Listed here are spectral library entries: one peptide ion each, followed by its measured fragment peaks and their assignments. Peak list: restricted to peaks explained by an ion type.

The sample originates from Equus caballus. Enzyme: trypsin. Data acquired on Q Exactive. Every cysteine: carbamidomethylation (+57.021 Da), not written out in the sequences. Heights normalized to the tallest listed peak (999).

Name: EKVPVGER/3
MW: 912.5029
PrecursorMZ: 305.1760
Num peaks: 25
102.056 49 a1
112.087 56 imm(R-NH3)
158.093 171 y1-NH3
159.077 122 int(GE-CO)
169.134 75 int(VP-CO)
175.119 555 y1
187.072 104 int(GE)
197.129 19 int(VP)
240.135 245 b2-H2O
254.150 35 int(PVG)
258.145 108 b2
279.156 16 y5^2+
286.152 14 y2-H2O
287.135 26 y2-NH3
325.224 34 int(KVP)
339.203 490 b3-H2O
343.173 21 y3-H2O
344.157 64 y3-NH3
353.219 59 int(VPVG)
357.214 288 b3
361.183 999 y3
436.256 102 b4-H2O
454.267 56 b4
460.252 106 y4
557.305 23 y5
Confidence: confident

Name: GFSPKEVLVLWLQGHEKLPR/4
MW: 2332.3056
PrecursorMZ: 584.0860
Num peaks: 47
101.072 163 imm(Q)
110.072 404 imm(H)
120.081 976 imm(F)
159.092 999 imm(W)
175.119 357 y1
177.103 374 a2
185.165 250 int(VL-CO)
187.087 144 b2-H2O
195.088 115 int(GH)
205.098 127 b2
213.160 137 int(VL)
226.156 313 int(PK)
242.150 90 int(LQ)
255.148 240 y2-NH3
272.174 776 y2
300.171 364 int(LW)
313.187 96 y5-NH3^2+
355.198 109 int(PKE)
385.257 180 y3
390.230 107 y6^2+
418.741 246 y7^2+
442.230 84 int(SPKE)
454.266 138 int(PKEV)
473.766 217 y8-H2O^2+
474.259 425 y8-NH3^2+
482.771 228 y8^2+
513.350 296 y4
539.313 711 y9^2+
567.350 304 int(PKEVL)
623.840 148 y10-NH3^2+
624.342 170 y10-NH3^2+ isotope
632.353 494 y10^2+
632.855 503 y10^2+ isotope
642.396 220 y5
646.319 174 b6
666.420 267 int(PKEVLV)
688.897 300 y11^2+
727.380 87 b7-H2O
738.429 97 y12^2+
745.389 424 b7
779.451 148 y6
836.474 661 y7
858.473 420 b8
947.509 115 y8-NH3
957.542 218 b9
964.535 393 y8
1077.618 244 y9
Confidence: confident

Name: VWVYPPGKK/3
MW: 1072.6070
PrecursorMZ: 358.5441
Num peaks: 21
129.103 617 y1-H2O
130.087 112 y1-NH3
136.076 999 imm(Y)
147.113 154 y1
159.092 496 imm(W)
186.123 177 int(GK)
233.129 74 int(YP-CO)
235.144 228 int(VY-CO)
258.161 502 a2
261.124 61 int(YP)
263.140 69 int(VY)
263.671 74 y5^2+
275.208 88 y2
283.177 217 int(PGK)
286.156 622 b2
332.229 127 y3
380.230 179 int(PPGK)
385.224 141 b3
429.283 439 y4
526.336 549 y5
689.400 114 y6
Confidence: confident